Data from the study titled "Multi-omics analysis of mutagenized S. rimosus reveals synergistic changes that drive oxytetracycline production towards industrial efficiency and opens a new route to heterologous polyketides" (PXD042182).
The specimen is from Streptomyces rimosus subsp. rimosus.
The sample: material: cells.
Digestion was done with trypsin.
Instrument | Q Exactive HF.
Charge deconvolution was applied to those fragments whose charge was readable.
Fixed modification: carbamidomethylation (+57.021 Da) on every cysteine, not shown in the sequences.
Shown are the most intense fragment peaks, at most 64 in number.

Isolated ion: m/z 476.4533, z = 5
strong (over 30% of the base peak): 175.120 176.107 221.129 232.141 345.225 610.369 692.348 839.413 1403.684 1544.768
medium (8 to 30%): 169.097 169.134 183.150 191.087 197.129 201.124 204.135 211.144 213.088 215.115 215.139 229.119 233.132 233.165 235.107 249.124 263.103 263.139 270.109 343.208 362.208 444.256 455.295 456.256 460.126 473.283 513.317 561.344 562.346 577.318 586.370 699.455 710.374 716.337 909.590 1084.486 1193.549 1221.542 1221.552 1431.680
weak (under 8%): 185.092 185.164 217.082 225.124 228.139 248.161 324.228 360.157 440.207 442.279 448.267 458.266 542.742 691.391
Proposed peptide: FTPDGPVADHSAHHPLLLQLGR
Est. probability: 90%
Mass error: +0.4 ppm
Intensity explained: 28%
Bond coverage: 8 of 21
Source protein: D-inositol 3-phosphate glycosyltransferase (mshA1, A0ABY3YWS4)
Position in protein: 208-229
Measured neutral mass: 2377.230 Da
Ion assignments: [(345.225, "y3"), (221.129, "a2"), (175.120, "y1"), (232.141, "y2"), (909.590, "y8"), (456.256, "y4-NH3"), (699.455, "y6"), (473.283, "y4"), (249.124, "b2"), (586.370, "y5"), (270.109, "int(PDG)"), (215.115, "y2-NH3"), (455.295, "y8++"), (324.228, "int(PLL)")]